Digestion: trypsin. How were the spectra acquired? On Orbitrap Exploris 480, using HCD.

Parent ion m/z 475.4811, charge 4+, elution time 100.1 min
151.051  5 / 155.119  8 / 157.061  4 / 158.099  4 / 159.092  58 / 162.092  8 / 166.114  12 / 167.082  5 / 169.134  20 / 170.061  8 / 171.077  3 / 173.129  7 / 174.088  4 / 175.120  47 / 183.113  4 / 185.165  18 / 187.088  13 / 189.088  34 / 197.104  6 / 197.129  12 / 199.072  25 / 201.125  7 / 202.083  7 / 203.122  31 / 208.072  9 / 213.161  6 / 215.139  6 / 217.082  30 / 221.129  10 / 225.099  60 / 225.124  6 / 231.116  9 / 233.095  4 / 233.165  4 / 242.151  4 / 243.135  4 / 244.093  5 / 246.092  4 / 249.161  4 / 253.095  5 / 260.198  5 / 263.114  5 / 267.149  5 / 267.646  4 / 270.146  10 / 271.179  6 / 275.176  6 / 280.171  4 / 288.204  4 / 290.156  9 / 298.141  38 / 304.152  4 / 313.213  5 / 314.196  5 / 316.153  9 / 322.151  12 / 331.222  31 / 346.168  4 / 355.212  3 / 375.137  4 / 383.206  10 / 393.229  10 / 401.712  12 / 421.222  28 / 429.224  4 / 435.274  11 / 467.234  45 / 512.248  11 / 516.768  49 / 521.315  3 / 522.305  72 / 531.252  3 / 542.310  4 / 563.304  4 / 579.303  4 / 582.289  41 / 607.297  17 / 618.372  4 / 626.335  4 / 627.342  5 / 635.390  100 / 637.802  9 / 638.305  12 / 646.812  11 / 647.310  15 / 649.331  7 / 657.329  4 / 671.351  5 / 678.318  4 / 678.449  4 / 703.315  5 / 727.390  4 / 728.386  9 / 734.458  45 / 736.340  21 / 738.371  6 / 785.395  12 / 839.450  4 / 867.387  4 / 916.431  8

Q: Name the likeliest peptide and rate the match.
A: {"SHPVWEMVMNELDRR": 0.99}

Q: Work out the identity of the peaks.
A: b2+ (225.099), W immonium (159.092), y8++ (516.768), y1+ (175.120), y7++ (467.234), y9++ (582.289), y2+ (331.222), b4+ (421.222), b6+ (736.340), b5+ (607.297), y10++ 13C (647.310), y6++ (401.712), y2++ (166.114), y6-NH3+ (785.395), y10-NH3++ (638.305), b3+ (322.151), y10++ (646.812), internal PVW (383.206), a4+ (393.229), y10-H2O++ (637.802), y7-NH3+ (916.431), a2+ (197.104), y2-H2O+ (313.213), y2-NH3+ (314.196), y5-NH3+ (671.351), y4-NH3+ (542.310), a5+ (579.303), b7+ (867.387), y3-NH3+ (429.224), b5++ (304.152), internal MNE (375.137), y4++ (280.171)